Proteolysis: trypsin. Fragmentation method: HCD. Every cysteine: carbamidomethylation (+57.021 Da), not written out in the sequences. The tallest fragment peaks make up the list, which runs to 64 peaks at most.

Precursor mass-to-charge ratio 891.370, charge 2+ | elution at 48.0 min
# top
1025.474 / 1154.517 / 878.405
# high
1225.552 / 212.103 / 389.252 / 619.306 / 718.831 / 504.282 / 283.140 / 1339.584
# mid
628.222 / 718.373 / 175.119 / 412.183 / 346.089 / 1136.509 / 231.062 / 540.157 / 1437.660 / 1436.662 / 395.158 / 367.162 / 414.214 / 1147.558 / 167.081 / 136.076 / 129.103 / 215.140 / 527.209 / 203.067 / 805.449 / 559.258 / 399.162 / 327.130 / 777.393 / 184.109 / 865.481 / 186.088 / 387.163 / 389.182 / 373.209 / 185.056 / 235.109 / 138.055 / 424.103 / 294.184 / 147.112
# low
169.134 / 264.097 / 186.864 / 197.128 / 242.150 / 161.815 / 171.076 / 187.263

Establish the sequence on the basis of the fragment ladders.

At charge 2+, a precursor m/z of 891.370 gives a neutral mass of 1780.725 Da.

y ladder as read from the C-terminus, with water plus a proton (19.018) as the base:
y1 175.119: +156.101 = R
y3 389.252: +214.133 = maybe L/I + T; order not shown
y4 504.282: +115.030 = D
y5 619.306: +115.024 = D
y6 718.373: +99.067 = V
y7 878.405: +160.032 = C(+57.02)
y8 1025.474: +147.069 = F
y9 1154.517: +129.043 = E
y10 1225.552: +71.035 = A
y11 1339.584: +114.032 = N
Going from the last y ion to the whole peptide (MH+): 442.15 = an unresolved gap

b series | from N-terminus | start H+ (1.007):
b2 231.062: +230.055 = a gap consistent with D + D
b3 346.089: +115.027 = D
b(n) 628.222: +282.133 = an unresolved gap

Across the two ladders, b 346.089 to the complement of y 1339.584: 97.07 = P

That gives [gap 230.055]DPNAEFCVDD[gap 214.133]R; these steps do not settle the rest.

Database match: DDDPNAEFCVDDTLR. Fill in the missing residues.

Gap 230.055 -> DD (230.054)
Gap 214.133 -> TL (214.132)
Calculated mass 1780.721 Da; observed 1780.725 Da.

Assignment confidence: 99%
Peak assignments: 175.119 (y1), 184.109 (internal PN-CO), 186.088 (internal NA), 197.128 (internal TL-H2O), 203.067 (a2), 212.103 (internal PN), 215.140 (internal TL), 231.062 (b2), 283.140 (internal PNA), 327.130 (internal DPN), 346.089 (b3), 389.252 (y3), 412.183 (internal PNAE), 504.282 (y4), 540.157 (b5-NH3), 619.306 (y5), 628.222 (b6), 718.373 (y6), 718.831 (y12++), 878.405 (y7), 1025.474 (y8), 1136.509 (y9-H2O), 1154.517 (y9), 1225.552 (y10), 1339.584 (y11), 1436.662 (y12), 1437.660 (y12 13C)